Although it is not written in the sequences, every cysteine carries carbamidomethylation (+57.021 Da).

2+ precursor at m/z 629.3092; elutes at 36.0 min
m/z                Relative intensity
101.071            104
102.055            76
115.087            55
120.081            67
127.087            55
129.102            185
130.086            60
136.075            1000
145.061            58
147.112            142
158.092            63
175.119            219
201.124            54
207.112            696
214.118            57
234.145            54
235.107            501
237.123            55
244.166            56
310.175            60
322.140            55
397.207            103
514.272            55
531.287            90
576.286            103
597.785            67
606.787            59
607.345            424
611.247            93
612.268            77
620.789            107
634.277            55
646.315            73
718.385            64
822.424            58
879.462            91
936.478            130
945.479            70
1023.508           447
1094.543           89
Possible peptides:
1) YASGGSQPLSYK [0.99]
Mods: none
Molecular formula: C56H84N14O19
Explained intensity: 75%
Bonds covered: 9 of 11
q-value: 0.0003
Species: Homo sapiens
Neutral mass: 1256.604 Da
Specificity: one end was not made by the enzyme
Annotation: 136.075 Y immonium, 207.112 a2, 235.107 b2, 1023.508 y10, 607.345 y5, 129.102 y1-H2O, 147.112 y1, 936.478 y9, 620.789 p-NH3++, 101.071 Q immonium, 397.207 y3, 879.462 y8, 1094.543 y11, 718.385 y6-NH3, 130.086 y1-NH3, 310.175 y2, 822.424 y7, 145.061 int. SG, 322.140 b3, 201.124 int. LS

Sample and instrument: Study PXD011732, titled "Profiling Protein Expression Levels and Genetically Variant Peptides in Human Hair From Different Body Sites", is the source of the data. The sample under study is from Homo sapiens. Digestion protease: trypsin. Which instrument and fragmentation? Q Exactive and HCD.